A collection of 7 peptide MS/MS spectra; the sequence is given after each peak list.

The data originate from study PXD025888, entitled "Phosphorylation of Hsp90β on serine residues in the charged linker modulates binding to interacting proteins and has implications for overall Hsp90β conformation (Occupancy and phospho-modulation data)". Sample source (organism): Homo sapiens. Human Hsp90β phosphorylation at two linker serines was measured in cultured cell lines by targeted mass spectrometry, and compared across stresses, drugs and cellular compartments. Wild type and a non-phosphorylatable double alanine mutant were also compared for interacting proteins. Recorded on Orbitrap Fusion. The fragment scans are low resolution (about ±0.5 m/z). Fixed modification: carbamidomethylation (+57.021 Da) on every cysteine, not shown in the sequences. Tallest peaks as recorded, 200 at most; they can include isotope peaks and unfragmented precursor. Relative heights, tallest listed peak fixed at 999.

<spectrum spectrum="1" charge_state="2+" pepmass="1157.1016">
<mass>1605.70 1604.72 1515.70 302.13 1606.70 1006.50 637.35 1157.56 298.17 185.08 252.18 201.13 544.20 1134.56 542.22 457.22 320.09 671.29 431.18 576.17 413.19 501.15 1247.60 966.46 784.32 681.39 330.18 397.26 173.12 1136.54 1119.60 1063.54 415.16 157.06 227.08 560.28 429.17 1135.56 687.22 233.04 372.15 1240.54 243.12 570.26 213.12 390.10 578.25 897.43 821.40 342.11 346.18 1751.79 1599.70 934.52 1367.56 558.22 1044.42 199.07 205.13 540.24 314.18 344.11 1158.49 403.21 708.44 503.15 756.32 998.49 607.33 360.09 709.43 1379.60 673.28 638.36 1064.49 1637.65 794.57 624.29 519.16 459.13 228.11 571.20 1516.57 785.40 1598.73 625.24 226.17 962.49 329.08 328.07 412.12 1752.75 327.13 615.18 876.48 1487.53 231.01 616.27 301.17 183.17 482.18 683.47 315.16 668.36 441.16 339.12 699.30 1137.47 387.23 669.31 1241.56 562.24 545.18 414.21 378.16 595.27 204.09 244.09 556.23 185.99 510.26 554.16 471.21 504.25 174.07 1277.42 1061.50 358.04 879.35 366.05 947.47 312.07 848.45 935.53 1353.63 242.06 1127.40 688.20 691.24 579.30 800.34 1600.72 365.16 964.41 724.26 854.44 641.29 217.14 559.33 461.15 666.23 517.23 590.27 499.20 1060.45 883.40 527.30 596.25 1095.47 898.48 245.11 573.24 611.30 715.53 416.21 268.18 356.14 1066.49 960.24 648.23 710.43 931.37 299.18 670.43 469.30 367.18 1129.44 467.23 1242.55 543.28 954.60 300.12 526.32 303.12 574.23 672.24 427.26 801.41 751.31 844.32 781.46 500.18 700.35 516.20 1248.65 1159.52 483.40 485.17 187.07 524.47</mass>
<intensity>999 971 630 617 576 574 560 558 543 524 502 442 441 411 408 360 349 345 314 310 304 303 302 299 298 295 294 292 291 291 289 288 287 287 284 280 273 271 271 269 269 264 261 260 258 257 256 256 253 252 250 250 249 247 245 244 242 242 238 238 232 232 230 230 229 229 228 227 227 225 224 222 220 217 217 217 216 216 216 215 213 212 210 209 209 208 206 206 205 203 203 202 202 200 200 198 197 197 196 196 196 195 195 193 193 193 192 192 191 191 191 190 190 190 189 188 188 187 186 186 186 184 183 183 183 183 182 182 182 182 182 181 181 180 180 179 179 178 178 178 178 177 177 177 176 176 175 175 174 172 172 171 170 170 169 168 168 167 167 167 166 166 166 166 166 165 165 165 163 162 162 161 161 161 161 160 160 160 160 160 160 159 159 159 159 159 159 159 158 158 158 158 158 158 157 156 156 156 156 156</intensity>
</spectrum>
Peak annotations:
y2	252.18
y3	365.16
y5	607.33
y6	708.44
y7	821.40
y8	934.52
y9	1063.54
y10	1134.56
y11	1247.60
y14	1604.72
y15	1751.79
b2	233.04
b3	320.09
b5	562.24
b9	1066.49
b12	1379.60
b3-H2O	302.13
b4-H2O	415.16
b5-H2O	544.20
a2	205.13
b6-H2O or y6-NH3	691.24
b5-H2O isotope	545.18
y9 isotope	1064.49
y10 isotope	1135.56
y11 isotope	1248.65
y15 isotope	1752.75
Likeliest peptide: TMSIEFPEMLAEIITNQIPK[+8.0142]
Chance of being right: 0.99
Runners-up: none found
Mods: a heavy SILAC label on K20
Explained intensity: 17%
Residues whose order the peaks leave open: T1-M2, I4-E5, P7-M9, N16-Q17, P19-K20

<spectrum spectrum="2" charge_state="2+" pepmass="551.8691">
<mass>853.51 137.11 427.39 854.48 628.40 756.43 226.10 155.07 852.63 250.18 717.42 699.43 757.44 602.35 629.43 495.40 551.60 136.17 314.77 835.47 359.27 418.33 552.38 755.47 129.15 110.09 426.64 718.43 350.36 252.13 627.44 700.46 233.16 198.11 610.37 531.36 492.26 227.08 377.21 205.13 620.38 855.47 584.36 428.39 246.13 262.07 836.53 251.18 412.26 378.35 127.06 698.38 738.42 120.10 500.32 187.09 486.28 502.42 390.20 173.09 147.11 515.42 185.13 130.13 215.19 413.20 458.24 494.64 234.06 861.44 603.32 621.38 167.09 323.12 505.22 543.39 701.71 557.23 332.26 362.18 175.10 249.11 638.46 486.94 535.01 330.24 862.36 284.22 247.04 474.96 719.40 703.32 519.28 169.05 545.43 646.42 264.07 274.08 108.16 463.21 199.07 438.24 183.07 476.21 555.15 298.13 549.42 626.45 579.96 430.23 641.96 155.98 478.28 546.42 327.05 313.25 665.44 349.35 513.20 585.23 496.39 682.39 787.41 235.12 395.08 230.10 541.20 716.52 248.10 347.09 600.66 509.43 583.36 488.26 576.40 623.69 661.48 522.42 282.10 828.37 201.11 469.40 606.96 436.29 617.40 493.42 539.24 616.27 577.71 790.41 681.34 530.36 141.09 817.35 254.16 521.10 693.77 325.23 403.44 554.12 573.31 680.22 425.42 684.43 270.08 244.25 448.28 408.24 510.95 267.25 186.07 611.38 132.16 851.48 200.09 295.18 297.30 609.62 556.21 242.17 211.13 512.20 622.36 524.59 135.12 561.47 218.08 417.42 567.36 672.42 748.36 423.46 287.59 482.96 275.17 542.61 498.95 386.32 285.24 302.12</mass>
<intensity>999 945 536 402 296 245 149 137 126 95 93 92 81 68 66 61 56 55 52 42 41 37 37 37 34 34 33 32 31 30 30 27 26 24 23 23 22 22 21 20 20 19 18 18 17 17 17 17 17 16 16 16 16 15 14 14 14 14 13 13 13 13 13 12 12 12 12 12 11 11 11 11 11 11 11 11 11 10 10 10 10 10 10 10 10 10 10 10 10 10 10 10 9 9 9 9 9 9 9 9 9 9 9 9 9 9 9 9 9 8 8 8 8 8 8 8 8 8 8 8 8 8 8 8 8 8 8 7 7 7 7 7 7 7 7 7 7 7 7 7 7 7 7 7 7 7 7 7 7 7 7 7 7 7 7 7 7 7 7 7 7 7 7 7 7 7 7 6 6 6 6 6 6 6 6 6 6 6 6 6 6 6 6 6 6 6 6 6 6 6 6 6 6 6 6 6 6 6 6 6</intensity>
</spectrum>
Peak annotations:
y1	155.07
y2	252.13
y3	418.33
y4	531.36
y5	628.40
y5^2	314.77
y6	699.43
y6^2	350.36
y7	756.43
y8	853.51
y8^2	427.39
y9^2	495.40
b2	250.18
y1-H2O	137.11
y5-H2O	610.37
y8-H2O	835.47
b2-NH3	233.16
y5-H2O isotope	611.38
y5 isotope	629.43
y6 isotope	700.46
y7 isotope	757.44
y8-H2O isotope	836.53
y8 isotope	854.48
Likeliest peptide: LK[+8.0142]PGAPLR[+10.0083]PK[+8.0142]
Chance of being right: 0.99
Runners-up: none found
Mods: a heavy SILAC label on K2, a heavy SILAC label on R8 and a heavy SILAC label on K10
Explained intensity: 64%
Residues whose order the peaks leave open: none

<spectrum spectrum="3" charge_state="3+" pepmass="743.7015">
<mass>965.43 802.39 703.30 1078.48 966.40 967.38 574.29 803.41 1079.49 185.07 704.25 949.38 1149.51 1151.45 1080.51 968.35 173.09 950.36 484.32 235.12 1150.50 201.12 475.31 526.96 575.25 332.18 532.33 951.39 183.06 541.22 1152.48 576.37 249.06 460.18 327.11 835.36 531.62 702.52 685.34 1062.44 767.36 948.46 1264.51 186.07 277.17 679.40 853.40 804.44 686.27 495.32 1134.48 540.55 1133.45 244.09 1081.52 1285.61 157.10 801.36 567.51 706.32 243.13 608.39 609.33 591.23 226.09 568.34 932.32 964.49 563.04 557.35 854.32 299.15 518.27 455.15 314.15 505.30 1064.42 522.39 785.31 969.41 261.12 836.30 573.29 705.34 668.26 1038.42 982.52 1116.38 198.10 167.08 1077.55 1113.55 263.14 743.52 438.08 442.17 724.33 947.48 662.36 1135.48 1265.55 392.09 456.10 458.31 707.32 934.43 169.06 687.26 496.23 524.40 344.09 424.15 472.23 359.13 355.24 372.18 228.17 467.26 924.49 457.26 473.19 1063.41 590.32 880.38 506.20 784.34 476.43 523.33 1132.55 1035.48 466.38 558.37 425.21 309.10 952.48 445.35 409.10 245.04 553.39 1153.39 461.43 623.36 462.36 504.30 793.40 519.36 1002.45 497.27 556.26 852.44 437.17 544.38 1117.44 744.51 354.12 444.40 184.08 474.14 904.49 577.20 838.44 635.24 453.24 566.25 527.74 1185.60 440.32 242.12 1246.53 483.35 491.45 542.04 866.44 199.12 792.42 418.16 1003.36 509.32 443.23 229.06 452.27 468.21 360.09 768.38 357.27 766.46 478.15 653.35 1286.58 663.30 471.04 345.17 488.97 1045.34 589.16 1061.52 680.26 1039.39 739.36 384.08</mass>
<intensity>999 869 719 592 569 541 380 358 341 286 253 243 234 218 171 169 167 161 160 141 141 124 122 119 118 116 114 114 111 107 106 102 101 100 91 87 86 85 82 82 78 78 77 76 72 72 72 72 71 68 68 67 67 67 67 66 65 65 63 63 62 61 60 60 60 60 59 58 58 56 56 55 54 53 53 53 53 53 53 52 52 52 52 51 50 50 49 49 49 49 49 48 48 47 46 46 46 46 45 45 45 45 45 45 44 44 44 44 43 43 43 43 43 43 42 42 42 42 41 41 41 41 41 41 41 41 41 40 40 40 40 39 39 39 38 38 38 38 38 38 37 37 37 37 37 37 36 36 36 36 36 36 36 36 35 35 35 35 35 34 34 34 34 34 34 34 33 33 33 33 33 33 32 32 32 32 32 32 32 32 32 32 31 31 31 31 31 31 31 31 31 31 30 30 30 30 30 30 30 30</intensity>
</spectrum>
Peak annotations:
y1	185.07
y2	332.18
y3	460.18
y4	574.29
y5	703.30
y6	802.39
y7	965.43
y8	1078.48
y9	1149.51
b2	201.12
b7	724.33
b8	853.40
b9^2	484.32
b10^2	541.22
b11	1151.45
y5-H2O	685.34
b2-H2O	183.06
b4-H2O	327.11
b8-H2O	835.36
b9-H2O^2	475.31
b10-H2O	1062.44
b10-H2O^2	531.62
a2	173.09
b17^2 or b9-H2O	949.38
y5 isotope	704.25
y6 isotope	803.41
y7 isotope	966.40
y8 isotope	1079.49
y9 isotope	1150.50
b11 isotope	1152.48
Likeliest peptide: EAGSQK[+8.0142]DENLALYVENQFR[+10.0083]
Chance of being right: 0.99
Runners-up: none found
Mods: a heavy SILAC label on K6 and a heavy SILAC label on R19
Explained intensity: 47%
Residues whose order the peaks leave open: E1-A2, G3-D7

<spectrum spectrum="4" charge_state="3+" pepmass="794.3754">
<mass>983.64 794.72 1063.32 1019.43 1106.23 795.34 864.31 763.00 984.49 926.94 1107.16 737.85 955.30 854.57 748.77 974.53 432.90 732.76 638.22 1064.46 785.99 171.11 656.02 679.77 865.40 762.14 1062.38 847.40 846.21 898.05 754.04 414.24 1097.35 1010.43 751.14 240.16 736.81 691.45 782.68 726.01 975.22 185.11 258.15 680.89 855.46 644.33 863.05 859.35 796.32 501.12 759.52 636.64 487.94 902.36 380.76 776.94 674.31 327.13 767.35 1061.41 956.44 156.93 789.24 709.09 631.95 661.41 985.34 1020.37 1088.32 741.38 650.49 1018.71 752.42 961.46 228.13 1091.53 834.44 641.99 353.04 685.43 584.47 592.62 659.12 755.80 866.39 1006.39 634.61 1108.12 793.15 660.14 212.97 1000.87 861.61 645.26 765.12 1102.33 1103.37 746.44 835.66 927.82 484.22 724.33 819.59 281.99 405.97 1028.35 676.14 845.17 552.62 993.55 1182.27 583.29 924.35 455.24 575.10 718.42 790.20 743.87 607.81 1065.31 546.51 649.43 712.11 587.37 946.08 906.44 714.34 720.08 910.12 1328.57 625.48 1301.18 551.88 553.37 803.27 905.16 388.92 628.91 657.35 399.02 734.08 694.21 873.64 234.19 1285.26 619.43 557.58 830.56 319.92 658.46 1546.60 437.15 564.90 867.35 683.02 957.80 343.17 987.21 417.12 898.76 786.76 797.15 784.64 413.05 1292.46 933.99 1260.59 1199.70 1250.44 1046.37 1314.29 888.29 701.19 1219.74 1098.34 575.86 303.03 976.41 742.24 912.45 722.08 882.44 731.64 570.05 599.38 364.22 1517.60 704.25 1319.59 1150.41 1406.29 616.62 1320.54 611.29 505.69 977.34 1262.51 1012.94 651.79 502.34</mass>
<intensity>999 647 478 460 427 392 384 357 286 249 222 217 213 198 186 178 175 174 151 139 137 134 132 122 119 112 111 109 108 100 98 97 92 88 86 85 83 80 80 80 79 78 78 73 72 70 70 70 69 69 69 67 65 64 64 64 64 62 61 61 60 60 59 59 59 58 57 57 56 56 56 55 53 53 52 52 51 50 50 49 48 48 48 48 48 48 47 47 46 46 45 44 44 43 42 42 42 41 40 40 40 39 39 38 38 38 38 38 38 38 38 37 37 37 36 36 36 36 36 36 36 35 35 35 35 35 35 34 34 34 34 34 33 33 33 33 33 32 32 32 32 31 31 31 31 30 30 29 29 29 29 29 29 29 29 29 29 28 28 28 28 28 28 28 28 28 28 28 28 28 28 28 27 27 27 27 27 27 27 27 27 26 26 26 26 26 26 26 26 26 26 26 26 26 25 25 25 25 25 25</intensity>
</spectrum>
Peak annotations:
y1	185.11
y3	343.17
y4	414.24
y5	501.12
y6	638.22
y7	767.35
y8	864.31
y8^2	432.90
y15^2	854.57
y16^2	898.05
y18^2	955.30
y19^2	983.64
y20^2	1019.43
y20^3	679.77
y21^2	1062.38
y22^2	1106.23
b2	171.11
b3	258.15
b9	674.31
b16	1517.60
y8-NH3	847.40
b3-H2O	240.16
y19^3 or b9-H2O	656.02
y22^3 or y13^2	737.85
y8-H2O or y15-NH3^2	846.21
y19-H2O^2 or y9-H2O	974.53
y10 or b22^2	1063.32
y8 isotope	865.40
Likeliest peptide: GLSSAGGGSPHR[+10.0083]EDAQPEHSASAR[+10.0083]
Chance of being right: 0.99
Runners-up: none found
Mods: a heavy SILAC label on R12 and a heavy SILAC label on R24
Explained intensity: 36%
Residues whose order the peaks leave open: G1-L2, P10-Q16, S22-A23

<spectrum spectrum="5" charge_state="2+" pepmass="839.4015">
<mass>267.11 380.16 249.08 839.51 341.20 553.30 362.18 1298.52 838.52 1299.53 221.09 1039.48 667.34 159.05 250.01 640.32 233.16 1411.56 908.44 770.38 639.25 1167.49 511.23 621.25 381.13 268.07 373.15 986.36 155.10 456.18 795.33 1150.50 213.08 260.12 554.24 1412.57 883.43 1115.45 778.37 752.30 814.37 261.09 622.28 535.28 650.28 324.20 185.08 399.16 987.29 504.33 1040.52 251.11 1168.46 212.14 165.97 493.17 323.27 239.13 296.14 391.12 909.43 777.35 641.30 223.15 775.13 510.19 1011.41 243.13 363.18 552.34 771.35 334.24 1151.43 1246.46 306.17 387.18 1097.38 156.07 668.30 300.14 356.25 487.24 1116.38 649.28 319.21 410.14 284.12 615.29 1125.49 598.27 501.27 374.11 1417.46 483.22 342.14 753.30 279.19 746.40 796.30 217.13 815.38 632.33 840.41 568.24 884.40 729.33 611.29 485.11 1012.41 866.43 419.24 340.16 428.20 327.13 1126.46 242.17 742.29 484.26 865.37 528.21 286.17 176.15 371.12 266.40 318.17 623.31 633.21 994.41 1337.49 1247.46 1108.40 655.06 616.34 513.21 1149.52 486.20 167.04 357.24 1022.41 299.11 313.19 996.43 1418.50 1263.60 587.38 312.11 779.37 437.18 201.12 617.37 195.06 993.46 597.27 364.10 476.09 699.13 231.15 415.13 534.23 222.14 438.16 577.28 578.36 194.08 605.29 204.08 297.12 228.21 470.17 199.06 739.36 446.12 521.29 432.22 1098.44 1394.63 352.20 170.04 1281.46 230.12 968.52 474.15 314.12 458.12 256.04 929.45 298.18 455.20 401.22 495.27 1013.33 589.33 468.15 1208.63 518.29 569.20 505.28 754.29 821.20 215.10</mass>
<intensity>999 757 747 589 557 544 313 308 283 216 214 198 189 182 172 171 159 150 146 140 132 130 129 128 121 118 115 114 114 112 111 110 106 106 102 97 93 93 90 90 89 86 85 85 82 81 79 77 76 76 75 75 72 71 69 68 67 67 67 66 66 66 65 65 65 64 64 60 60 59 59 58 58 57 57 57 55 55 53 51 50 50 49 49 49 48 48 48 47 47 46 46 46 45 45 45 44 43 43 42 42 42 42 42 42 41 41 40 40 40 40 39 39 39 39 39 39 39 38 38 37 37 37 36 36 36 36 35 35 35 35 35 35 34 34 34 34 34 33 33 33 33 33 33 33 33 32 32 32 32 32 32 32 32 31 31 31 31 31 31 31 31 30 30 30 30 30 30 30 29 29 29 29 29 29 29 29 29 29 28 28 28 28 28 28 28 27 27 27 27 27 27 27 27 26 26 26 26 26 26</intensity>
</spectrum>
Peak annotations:
y1	155.10
y2	341.20
y3	456.18
y4	553.30
y5	667.34
y6	795.33
y7	908.44
y8	1039.48
y9	1167.49
y10	1298.52
y11	1411.56
b2	267.11
b3	380.16
b4	511.23
b5	639.25
b6	770.38
b7	883.43
b8	1011.41
b9	1125.49
b11	1337.49
y2-NH3	324.20
y4-H2O	535.28
y6-H2O	777.35
y6-NH3	778.37
y9-H2O	1149.52
y9-NH3	1150.50
y11-NH3	1394.63
b2-H2O	249.08
b3-H2O	362.18
b4-H2O	493.17
b5-H2O	621.25
b6-H2O	752.30
b7-H2O	865.37
b8-H2O	993.46
b8-NH3	994.41
a2	239.13
a3	352.20
a4	483.22
a5	611.29
y5-NH3 or y10^2	650.28
immonium W	159.05
b3-H2O isotope	363.18
b3 isotope	381.13
y4 isotope	554.24
y5 isotope	668.30
b6 isotope	771.35
y6-NH3 isotope	779.37
y6 isotope	796.30
b7 isotope	884.40
y7 isotope	909.43
b8 isotope	1012.41
y8 isotope	1040.52
b9 isotope	1126.46
y9-NH3 isotope	1151.43
y9 isotope	1168.46
y10 isotope	1299.53
y11 isotope	1412.57
Likeliest peptide: EHIMQMLQNPDWK[+8.0142]
Chance of being right: 0.99
Runners-up: none found
Mods: a heavy SILAC label on K13
Explained intensity: 53%
Residues whose order the peaks leave open: E1-H2

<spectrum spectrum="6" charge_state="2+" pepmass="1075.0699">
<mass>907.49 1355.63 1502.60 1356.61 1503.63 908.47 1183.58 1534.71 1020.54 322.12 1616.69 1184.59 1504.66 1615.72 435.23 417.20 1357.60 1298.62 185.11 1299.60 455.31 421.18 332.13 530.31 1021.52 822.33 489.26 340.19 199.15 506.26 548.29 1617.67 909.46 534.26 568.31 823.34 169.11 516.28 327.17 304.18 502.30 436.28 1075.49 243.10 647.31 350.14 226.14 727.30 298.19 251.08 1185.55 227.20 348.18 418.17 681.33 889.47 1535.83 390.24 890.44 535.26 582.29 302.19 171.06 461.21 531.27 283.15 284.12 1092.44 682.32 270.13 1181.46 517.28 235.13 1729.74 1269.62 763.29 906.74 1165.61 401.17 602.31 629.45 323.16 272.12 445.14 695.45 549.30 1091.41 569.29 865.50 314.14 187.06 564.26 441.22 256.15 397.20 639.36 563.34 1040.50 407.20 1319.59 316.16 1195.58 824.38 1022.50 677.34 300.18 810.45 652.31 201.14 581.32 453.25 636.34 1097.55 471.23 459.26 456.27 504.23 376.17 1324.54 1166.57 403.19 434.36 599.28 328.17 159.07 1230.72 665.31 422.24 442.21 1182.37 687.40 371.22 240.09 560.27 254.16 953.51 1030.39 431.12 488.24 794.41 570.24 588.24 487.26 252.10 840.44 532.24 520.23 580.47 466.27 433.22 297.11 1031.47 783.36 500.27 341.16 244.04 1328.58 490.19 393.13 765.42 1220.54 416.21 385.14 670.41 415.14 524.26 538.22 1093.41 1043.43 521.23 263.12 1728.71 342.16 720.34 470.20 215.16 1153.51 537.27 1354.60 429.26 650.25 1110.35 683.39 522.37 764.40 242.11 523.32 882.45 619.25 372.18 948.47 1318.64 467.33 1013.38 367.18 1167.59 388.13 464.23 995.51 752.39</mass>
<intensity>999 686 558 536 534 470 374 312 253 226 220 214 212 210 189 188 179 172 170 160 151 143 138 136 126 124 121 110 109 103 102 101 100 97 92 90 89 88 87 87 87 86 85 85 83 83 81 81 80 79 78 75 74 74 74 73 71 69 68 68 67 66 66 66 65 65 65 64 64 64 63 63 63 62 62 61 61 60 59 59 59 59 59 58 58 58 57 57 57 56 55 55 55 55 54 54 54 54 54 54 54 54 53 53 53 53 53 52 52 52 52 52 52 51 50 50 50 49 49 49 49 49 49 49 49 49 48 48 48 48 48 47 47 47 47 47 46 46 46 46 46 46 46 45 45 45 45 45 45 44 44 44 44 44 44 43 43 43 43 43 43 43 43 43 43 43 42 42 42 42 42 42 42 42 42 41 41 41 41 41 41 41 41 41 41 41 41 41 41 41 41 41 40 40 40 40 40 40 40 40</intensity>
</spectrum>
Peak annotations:
y1	185.11
y2	256.15
y3	327.17
y4	455.31
y5	568.31
y6	682.32
y7	810.45
y8	907.49
y9	1020.54
y10	1183.58
y11	1298.62
y12	1355.63
y13	1502.60
y14	1615.72
b2	187.06
b3	350.14
b4	421.18
b5	534.26
b6	647.31
b7	794.41
y6-NH3	665.31
y8-H2O	889.47
b2-H2O	169.11
b3-H2O	332.13
b4-H2O	403.19
b5-H2O	516.28
b9-H2O	948.47
a2	159.07
a3	322.12
a4	393.13
a5	506.26
b4 isotope	422.24
y4 isotope	456.27
y8 isotope	908.47
y9 isotope	1021.52
y10 isotope	1184.59
y11 isotope	1299.60
y12 isotope	1356.61
y13 isotope	1503.63
y14 isotope	1616.69
Likeliest peptide: VSYALLFGDYLPQNIQAAR[+10.0083]
Chance of being right: 0.99
Runners-up: none found
Mods: a heavy SILAC label on R19
Explained intensity: 44%
Residues whose order the peaks leave open: V1-S2

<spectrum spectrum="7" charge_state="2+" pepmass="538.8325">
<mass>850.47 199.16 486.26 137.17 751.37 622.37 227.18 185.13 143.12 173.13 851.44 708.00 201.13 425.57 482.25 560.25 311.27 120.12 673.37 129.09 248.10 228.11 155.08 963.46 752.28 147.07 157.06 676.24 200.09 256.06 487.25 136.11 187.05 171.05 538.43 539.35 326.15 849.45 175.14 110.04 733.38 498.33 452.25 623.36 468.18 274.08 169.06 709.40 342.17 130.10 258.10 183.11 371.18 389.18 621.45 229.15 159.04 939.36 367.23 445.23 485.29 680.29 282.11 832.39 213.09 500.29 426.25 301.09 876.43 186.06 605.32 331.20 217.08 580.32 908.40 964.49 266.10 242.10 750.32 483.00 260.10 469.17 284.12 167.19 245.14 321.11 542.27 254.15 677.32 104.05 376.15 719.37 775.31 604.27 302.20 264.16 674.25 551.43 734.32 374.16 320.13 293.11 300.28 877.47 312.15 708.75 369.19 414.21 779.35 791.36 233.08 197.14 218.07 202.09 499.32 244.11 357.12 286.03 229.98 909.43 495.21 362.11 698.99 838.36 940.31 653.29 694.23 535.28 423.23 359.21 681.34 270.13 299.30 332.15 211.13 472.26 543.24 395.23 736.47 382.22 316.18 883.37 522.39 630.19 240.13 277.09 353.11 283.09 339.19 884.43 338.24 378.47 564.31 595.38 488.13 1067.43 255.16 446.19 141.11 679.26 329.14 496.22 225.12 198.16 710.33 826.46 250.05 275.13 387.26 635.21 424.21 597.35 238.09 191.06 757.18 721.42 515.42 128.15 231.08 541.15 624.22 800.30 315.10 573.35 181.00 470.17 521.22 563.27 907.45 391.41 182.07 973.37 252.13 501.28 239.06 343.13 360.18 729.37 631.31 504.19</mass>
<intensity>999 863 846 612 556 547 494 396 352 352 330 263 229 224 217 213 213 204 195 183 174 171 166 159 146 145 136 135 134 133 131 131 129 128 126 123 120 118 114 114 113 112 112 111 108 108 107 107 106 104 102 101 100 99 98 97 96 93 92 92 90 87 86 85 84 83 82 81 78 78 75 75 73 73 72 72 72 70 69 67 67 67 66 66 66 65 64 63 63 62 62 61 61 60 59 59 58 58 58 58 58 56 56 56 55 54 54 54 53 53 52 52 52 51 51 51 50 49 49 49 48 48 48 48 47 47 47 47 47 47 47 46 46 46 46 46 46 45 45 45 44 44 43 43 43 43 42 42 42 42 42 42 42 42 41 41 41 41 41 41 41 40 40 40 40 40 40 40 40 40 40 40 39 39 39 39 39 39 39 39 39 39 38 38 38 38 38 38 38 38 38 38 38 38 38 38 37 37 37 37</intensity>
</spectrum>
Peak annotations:
y1	185.13
y2	242.10
y3	389.18
y4	486.26
y5	622.37
y6	751.37
y7	850.47
y8	963.46
y8^2	482.25
b2	227.18
b3	326.15
y2-NH3	225.12
y3-H2O	371.18
y6-H2O	733.38
b5-H2O	573.35
a2	199.16
immonium F	120.12
y4 isotope	487.25
y5 isotope	623.36
y6 isotope	752.28
y7 isotope	851.44
y8 isotope	964.49
Likeliest peptide: IIVEK[+8.0142]PFGR[+10.0083]
Chance of being right: 0.99
Runners-up: none found
Mods: a heavy SILAC label on K5 and a heavy SILAC label on R9
Explained intensity: 33%
Residues whose order the peaks leave open: none